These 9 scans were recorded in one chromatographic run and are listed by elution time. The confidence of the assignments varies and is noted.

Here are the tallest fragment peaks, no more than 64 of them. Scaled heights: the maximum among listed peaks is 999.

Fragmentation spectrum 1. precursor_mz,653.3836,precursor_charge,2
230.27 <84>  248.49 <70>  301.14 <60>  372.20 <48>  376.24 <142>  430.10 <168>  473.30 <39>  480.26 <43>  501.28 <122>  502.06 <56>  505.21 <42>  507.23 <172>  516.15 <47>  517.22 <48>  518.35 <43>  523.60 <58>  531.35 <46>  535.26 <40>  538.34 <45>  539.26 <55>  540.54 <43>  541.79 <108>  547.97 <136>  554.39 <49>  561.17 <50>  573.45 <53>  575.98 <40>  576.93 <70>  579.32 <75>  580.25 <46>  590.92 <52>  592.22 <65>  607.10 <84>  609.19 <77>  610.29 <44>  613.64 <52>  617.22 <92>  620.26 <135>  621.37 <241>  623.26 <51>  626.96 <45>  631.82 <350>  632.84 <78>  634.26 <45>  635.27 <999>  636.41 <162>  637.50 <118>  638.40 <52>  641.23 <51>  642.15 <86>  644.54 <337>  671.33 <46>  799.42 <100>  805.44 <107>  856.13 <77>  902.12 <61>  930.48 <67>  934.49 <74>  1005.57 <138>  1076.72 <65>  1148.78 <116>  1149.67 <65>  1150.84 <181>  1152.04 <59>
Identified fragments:
376.24	y1 +K[TMT6plex]
507.23	y2 +M
635.27	y3 +Q
805.44	y4 +K[Acetyl]
934.49	y5 +E
1005.57	y6 +A
301.14	b1 +[TMT6plex]-A
372.20	b2 +A
501.28	b3 +E
671.33	b4 +K[Acetyl]
799.42	b5 +Q
930.48	b6 +M
473.30	a3
644.54	prec-H2O++
636.41	y3 iso1
Top candidate: [TMT6plex]-AAEK[Acetyl]QMK[TMT6plex] (confidence 0.99)
PTMs: a TMT 6/10/11-plex tag on the N-terminus, acetylation on K4 and a TMT 6/10/11-plex tag on K7
Intensity explained: 40%

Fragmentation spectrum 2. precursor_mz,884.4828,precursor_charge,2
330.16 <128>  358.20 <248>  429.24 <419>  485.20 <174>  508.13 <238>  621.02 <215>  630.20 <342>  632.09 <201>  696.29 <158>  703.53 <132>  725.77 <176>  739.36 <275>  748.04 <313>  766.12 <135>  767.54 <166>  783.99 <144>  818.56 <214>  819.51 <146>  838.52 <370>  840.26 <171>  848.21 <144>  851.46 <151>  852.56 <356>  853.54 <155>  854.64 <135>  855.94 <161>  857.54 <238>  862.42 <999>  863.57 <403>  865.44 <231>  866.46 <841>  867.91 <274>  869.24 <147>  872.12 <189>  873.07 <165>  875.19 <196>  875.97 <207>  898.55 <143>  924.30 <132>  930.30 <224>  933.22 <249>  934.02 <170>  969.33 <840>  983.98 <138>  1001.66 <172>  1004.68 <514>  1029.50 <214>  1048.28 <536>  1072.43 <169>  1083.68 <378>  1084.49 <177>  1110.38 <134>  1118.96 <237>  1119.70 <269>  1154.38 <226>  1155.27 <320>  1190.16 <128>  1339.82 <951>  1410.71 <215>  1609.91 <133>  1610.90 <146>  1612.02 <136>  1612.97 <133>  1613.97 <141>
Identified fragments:
930.30	y7
1029.50	y8 +V
1339.82	y11 +PNV
1410.71	y12 +A
358.20	b2 +[TMT6plex]-GA
429.24	b3 +A
739.36	b6 +PNV
838.52	b7 +V
1001.66	b8 +Y
485.20	y4-H2O
330.16	a2
Top candidate: [TMT6plex]-GAAPNVVYTYTGK[Acetyl]R (confidence 0.90)
PTMs: a TMT 6/10/11-plex tag on the N-terminus and acetylation on K13
Intensity explained: 20%

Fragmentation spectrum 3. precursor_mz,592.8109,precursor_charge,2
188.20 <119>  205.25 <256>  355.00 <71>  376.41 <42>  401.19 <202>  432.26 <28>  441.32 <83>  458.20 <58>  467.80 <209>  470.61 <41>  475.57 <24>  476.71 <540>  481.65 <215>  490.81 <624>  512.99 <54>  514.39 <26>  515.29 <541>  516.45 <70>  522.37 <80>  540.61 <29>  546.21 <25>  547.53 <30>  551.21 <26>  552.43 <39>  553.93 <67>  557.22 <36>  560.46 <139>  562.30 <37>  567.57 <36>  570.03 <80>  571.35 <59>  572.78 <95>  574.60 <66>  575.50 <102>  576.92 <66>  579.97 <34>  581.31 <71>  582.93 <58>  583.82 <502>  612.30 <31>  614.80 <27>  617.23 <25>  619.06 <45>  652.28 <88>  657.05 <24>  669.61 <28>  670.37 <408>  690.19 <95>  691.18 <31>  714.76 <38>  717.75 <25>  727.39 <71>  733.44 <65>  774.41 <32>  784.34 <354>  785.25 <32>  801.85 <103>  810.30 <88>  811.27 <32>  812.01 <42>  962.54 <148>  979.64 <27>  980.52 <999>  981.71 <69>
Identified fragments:
401.19	y3 +PER
515.29	y4 +N
727.39	y6 +PD
458.20	b2 +[TMT6plex]-DL
670.37	b4 +PD
784.34	b5 +N
612.30	y5-H2O
652.28	b4-H2O
583.82	prec-H2O++
516.45	y4 iso1
785.25	b5 iso1
Top candidate: [TMT6plex]-DLPDNPER (confidence 0.80); another sequence or form (confidence 0.20)

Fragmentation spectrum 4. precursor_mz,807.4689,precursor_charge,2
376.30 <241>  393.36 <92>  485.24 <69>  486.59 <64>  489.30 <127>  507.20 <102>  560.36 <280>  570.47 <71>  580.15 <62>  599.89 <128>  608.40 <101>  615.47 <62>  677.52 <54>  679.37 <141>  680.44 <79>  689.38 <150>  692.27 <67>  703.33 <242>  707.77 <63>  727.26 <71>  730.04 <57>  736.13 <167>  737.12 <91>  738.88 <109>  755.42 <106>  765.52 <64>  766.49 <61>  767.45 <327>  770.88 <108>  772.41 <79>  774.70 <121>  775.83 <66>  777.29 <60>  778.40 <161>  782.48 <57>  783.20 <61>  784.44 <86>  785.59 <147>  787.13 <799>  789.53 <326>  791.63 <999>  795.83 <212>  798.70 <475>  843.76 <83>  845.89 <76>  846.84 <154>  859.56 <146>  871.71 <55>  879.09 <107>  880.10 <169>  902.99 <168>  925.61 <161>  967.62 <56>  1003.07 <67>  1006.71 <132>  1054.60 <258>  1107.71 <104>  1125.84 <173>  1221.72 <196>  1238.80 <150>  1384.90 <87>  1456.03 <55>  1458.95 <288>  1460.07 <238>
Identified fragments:
376.30	y1 +K[TMT6plex]
560.36	y3 +AL
689.38	y4 +E
859.56	y5 +K[Acetyl]
1006.71	y6 +F
1107.71	y7 +T
1221.72	y8 +N
393.36	b1 +[TMT6plex]-Y
507.20	b2 +N
608.40	b3 +T
755.42	b4 +F
925.61	b5 +K[Acetyl]
1054.60	b6 +E
1125.84	b7 +A
1238.80	b8 +L
580.15	a3
489.30	y2 or b2-H2O
798.70	prec-H2O++
Top candidate: [TMT6plex]-YNTFK[Acetyl]EALK[TMT6plex] (confidence 0.99)
PTMs: a TMT 6/10/11-plex tag on the N-terminus, acetylation on K5 and a TMT 6/10/11-plex tag on K9
Intensity explained: 31%

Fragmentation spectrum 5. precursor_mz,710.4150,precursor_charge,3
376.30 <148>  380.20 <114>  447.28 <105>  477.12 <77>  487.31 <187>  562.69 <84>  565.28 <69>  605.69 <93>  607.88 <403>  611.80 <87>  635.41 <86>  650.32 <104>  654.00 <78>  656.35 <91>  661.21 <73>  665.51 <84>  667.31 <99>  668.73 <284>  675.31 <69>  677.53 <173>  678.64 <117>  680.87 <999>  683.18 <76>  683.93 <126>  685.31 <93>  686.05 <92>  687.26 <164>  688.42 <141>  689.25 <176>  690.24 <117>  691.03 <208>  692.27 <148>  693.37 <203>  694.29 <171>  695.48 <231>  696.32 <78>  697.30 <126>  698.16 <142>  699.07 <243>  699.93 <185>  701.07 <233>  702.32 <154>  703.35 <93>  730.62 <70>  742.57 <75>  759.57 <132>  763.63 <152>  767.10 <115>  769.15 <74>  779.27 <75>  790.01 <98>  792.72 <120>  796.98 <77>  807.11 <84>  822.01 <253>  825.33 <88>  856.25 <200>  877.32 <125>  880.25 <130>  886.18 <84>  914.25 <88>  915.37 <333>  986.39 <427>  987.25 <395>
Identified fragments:
376.30	y1 +K[TMT6plex]
759.57	y4 +GK[Acetyl]R
607.88	y8++
665.51	y9++ +D
822.01	y12++ +ISL
487.31	b3 +[TMT6plex]-AAD
687.26	b5 +IS
686.05	b11++
877.32	b14++ +GK[Acetyl]R
915.37	b7 or y14++
Top candidate: [TMT6plex]-AADISLDNLVEGK[Acetyl]RK[TMT6plex] (confidence 0.95)
PTMs: a TMT 6/10/11-plex tag on the N-terminus, acetylation on K13 and a TMT 6/10/11-plex tag on K15
Intensity explained: 19%

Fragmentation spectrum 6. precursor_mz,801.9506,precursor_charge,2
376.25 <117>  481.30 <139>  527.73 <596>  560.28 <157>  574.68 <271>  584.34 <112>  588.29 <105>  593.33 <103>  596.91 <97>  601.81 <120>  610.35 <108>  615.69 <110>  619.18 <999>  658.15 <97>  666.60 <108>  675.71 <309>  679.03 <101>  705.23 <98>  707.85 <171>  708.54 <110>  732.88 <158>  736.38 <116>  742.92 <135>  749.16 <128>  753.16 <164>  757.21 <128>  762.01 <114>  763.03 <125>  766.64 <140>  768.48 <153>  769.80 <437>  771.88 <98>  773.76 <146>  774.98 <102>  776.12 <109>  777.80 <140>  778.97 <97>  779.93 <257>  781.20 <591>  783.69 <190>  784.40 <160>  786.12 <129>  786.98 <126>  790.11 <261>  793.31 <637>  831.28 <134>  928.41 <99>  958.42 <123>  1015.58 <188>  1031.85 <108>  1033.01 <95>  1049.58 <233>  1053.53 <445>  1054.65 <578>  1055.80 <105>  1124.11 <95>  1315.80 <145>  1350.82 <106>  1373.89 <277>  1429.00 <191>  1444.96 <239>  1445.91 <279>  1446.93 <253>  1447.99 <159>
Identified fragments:
675.71	b4
1315.80	b9
1429.00	b10 +I
1015.58	y8 or b7-NH3
793.31	prec-H2O++
Top candidate: [TMT6plex]-PNFSGNWK[Acetyl]IIR (confidence 0.90)
PTMs: a TMT 6/10/11-plex tag on the N-terminus and acetylation on K8
Intensity explained: 12%

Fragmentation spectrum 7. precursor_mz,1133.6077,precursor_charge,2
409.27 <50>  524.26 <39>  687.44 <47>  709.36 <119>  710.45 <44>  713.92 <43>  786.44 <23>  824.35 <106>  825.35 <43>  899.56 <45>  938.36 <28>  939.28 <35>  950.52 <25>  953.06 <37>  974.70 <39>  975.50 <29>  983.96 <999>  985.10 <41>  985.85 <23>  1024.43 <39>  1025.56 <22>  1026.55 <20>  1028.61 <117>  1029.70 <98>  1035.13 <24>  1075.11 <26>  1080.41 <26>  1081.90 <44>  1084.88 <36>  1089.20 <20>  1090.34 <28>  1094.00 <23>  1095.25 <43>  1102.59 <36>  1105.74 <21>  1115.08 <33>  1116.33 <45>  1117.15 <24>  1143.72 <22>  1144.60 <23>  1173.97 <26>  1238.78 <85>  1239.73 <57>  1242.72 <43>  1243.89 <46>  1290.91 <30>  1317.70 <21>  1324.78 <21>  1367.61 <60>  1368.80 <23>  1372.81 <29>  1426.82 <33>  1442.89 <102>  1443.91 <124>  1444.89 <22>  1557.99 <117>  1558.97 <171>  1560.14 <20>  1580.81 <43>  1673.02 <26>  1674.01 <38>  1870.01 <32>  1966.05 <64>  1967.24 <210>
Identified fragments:
687.44	y5
786.44	y6 +V
899.56	y7 +L
1028.61	y8 +E
1143.72	y9 +D
1242.72	y10 +V
1442.89	y12 +AE
1557.99	y13 +D
1673.02	y14 +D
1966.05	y17 +PPV
983.96	y17++
709.36	b5
824.35	b6 +D
1024.43	b8 +AE
1238.78	b10 +VD
1367.61	b11 +E
1105.74	b9-H2O
710.45	b5 iso1
825.35	b6 iso1
1025.56	b8 iso1
1029.70	y8 iso1
1239.73	b10 iso1
1368.80	b11 iso1
Top candidate: [TMT6plex]-APPVDDAEVDELVLQTK[Acetyl]R (confidence 0.99)
PTMs: a TMT 6/10/11-plex tag on the N-terminus and acetylation on K17
Intensity explained: 58%

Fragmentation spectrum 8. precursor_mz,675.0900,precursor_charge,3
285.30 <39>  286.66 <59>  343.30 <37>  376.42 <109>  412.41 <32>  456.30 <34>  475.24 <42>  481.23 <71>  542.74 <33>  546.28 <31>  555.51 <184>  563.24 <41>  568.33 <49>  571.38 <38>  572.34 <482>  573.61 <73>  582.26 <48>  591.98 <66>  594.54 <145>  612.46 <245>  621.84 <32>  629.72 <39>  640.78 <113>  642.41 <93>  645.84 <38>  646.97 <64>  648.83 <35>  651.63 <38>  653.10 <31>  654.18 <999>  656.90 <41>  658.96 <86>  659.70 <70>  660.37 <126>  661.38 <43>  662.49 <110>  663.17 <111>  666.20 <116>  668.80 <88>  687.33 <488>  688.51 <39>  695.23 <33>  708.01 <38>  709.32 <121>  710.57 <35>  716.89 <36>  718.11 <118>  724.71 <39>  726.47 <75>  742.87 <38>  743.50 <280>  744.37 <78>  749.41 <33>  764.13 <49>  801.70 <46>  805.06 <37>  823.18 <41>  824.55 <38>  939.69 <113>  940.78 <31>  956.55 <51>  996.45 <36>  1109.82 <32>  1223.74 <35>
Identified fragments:
376.42	y1 +K[TMT6plex]
475.24	y2 +V
572.34	y3 +P
687.33	y4 +D
640.78	y9++
343.30	b1 +[TMT6plex]-I
456.30	b2 +I
642.41	b4 +SV
743.50	b5 +T
939.69	b7 +PV
1109.82	b8 +K[Acetyl]
555.51	b8++
1223.74	b9 +N
612.46	b9++
668.80	b10++ +I
824.55	b13++ +DPV
660.37	b10-NH3++ or b10-H2O++
688.51	y4 iso1
744.37	b5 iso1
940.78	b7 iso1
Top candidate: [TMT6plex]-IISVTPVK[Acetyl]NIDPVK[TMT6plex] (confidence 0.99)
PTMs: a TMT 6/10/11-plex tag on the N-terminus, acetylation on K8 and a TMT 6/10/11-plex tag on K14
Intensity explained: 44%

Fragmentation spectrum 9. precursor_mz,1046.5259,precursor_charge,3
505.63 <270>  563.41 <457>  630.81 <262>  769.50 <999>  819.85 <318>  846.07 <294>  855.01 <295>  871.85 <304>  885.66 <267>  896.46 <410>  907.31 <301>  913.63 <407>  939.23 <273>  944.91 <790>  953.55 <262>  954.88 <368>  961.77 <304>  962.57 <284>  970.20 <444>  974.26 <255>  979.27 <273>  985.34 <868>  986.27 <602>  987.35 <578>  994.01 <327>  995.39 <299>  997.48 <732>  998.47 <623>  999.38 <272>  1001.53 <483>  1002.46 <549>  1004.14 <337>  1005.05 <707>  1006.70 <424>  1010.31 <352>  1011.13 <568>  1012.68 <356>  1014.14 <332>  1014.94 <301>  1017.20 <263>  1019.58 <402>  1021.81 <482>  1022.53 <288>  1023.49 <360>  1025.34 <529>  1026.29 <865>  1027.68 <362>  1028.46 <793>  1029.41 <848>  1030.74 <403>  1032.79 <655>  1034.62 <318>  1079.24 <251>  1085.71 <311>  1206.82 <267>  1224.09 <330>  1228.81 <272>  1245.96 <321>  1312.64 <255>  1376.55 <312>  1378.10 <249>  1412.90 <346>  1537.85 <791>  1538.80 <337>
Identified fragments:
1001.53	y6
1537.85	y10
819.85	y11++ +T
563.41	b3 +[TMT6plex]-YAV
896.46	b5 +WF
953.55	b6 +G
1228.81	b9 +GSM
1538.80	y10 iso1
Top candidate: [TMT6plex]-YAVWFGGSMLASTPEFYQVC[Carbamidomethyl]HTK[TMT6plex] (confidence 0.90)
PTMs: a TMT 6/10/11-plex tag on the N-terminus, carbamidomethylation on C20 and a TMT 6/10/11-plex tag on K23
Intensity explained: 12%

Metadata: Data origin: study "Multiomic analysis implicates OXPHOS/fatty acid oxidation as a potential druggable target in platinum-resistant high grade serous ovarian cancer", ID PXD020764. The sample was obtained from Homo sapiens. Paired high grade serous ovarian cancer cell lines taken from three patients before and after acquiring platinum resistance were treated with carboplatin (8 and 24 hours) or vehicle, in biological triplicate, and profiled by multiomics to find pathways linked to resistance. These runs are the acetylome of the cell lines, multiplexed as six TMT-10plex groups, each with a pooled bridge channel. Cell lysates digested, acetyl-lysine peptides enriched with an antibody, TMT-10plex labelled with a pooled bridge channel, analysed by LC-MS/MS on an Orbitrap Fusion. The sample: material: cells; health: high grade serous ovarian cancer; extract: acetyl-lysine peptide enrichment (acetylome); multiplexed conditions: cell line pairs (platinum-sensitive and resistant), carboplatin 8 h, 24 h or vehicle, plus bridge channel. The proteins were cleaved with trypsin. Acquisition details: instrument Orbitrap Fusion, fragmentation CID. Fragments were measured at unit resolution, so match them within 0.5 m/z.